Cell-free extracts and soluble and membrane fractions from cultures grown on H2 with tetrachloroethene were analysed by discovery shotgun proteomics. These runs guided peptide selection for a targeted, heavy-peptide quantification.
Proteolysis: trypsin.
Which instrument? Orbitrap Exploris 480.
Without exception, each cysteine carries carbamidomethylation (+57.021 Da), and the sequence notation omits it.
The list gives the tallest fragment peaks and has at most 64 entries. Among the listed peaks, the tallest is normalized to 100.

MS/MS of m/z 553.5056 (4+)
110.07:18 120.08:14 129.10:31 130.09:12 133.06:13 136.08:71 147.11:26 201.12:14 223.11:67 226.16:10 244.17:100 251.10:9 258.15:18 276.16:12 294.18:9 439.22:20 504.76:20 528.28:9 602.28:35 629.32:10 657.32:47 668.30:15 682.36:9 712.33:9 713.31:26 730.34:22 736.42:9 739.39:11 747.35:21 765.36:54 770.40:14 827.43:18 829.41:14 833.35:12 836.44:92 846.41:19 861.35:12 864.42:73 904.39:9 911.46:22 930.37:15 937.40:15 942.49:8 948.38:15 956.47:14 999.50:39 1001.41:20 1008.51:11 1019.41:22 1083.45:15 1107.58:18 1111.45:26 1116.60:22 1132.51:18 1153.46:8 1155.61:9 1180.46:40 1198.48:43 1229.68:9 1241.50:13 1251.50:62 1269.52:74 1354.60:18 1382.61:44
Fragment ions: 147.11: y1 +K, 276.16: y2 +E, 439.22: y3 +Y, 602.28: y4 +Y, 730.34: y5 +Q, 829.41: y6 +V, 942.49: y7 +L, 251.10: b2 +SY, 1111.45: b9, 1198.48: b10 +S, 1269.52: b11 +A, 1382.61: b12 +L, 129.10: y1-H2O, 130.09: y1-NH3, 258.15: y2-H2O, 712.33: y5-H2O, 713.31: y5-NH3, 1180.46: b10-H2O, 1251.50: b11-H2O, 223.11: a2, 1083.45: a9, 1354.60: a12, 110.07: imm(H), 136.08: imm(Y)
Proposed peptides: {"SYDLDHQDHSALVQYYEK": "almost certain"}
Mods: none; Mass error: +0.8 ppm; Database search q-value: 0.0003; Neutral mass: 2209.993 Da; Residues the ladder does not order: S1-Y2, D3-H9